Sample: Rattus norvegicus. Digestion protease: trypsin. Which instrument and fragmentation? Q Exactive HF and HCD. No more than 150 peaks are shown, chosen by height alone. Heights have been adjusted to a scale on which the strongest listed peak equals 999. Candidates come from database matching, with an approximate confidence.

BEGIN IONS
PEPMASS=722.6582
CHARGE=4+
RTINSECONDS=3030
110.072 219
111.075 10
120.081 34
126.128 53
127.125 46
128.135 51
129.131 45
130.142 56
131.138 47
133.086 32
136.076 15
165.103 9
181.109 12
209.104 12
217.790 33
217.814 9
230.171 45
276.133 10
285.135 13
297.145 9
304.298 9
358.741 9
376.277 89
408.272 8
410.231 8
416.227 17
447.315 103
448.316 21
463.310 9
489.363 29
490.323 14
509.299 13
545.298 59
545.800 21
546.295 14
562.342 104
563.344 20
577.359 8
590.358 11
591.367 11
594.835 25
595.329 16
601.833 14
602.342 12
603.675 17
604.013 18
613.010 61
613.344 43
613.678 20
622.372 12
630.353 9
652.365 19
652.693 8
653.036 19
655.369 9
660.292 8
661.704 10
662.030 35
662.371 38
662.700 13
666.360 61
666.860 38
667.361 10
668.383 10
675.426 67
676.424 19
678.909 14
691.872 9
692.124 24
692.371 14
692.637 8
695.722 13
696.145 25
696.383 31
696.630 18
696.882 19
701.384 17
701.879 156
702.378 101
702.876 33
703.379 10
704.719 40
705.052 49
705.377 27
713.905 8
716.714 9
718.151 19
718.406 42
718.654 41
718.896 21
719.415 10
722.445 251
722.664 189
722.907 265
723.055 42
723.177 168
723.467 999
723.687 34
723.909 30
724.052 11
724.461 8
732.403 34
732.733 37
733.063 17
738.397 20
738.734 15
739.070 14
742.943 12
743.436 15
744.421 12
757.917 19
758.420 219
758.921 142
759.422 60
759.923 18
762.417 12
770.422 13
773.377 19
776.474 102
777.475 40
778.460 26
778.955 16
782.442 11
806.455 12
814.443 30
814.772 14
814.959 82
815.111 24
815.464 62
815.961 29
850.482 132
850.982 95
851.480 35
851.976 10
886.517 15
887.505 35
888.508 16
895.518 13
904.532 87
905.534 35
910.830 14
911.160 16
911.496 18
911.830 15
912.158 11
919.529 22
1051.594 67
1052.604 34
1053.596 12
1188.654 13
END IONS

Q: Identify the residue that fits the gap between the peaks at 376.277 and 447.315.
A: The observed gap, 71.038, agrees with the residue mass of alanine (A), 71.037.

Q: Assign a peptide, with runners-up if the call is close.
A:
1. (tmt)-K(tmt)EEEDLEALIAHFQTLDAK(tmt) (firm)

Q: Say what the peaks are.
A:
- H immonium, 110.072
- H immonium iso1, 111.075
- F immonium, 120.081
- reporter, 126.128
- reporter, 127.125
- reporter, 128.135
- reporter, 129.131
- reporter, 130.142
- reporter, 131.138
- int AH-CO, 181.109
- int AH, 209.104
- whole tag, 230.171
- int FQ, 276.133
- int HF, 285.135
- b2^2, 358.741
- y1, 376.277
- y2, 447.315
- y2 iso1, 448.316
- b5^2, 545.298
- b5^2 iso1, 545.800
- y3, 562.342
- y3 iso1, 563.344
- y8^2, 594.835
- b6^2, 601.833
- b12^3, 613.010
- b12^3 iso1, 613.344
- b12^3 iso2, 613.678
- y9^2, 630.353
- b13^3, 662.030
- b13^3 iso1, 662.371
- b13^3 iso2, 662.700
- b7^2, 666.360
- b7^2 iso1, 666.860
- b7^2 iso2, 667.361
- y4, 675.426
- y4 iso1, 676.424
- b8^2, 701.879
- b8^2 iso1, 702.378
- b8^2 iso2, 702.876
- b8^2 iso3, 703.379
- b14^3, 704.719
- b14^3 iso1, 705.052
- prec-H2O^4, 718.151
- prec-NH3^4, 718.406
- prec-NH3^4 iso1, 718.654
- b15^3, 738.397
- b15^3 iso1, 738.734
- b15^3 iso2, 739.070
- y11^2, 743.436
- b9^2, 758.420
- b9^2 iso1, 758.921
- b9^2 iso2, 759.422
- b9^2 iso3, 759.923
- y5, 776.474
- y5 iso1, 777.475
- b10-NH3^2, 806.455
- b17^3, 814.443
- b17^3 iso1, 814.772
- b10^2, 814.959
- b17^3 iso2, 815.111
- b10^2 iso1, 815.464
- b10^2 iso2, 815.961
- b11^2, 850.482
- b11^2 iso1, 850.982
- b11^2 iso2, 851.480
- b11^2 iso3, 851.976
- y6-H2O, 886.517
- y6-NH3, 887.505
- y6-NH3 iso1, 888.508
- y6, 904.532
- y6 iso1, 905.534
- y7, 1051.594
- y7 iso1, 1052.604
- y8, 1188.654

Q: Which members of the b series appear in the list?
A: b2, b5, b6, b7, b8, b9, b10, b11, b12, b13, b14, b15 and b17.

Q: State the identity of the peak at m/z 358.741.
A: The signal at m/z 358.741 is annotated b2^2: the first 2 residues (KE), charge 2+.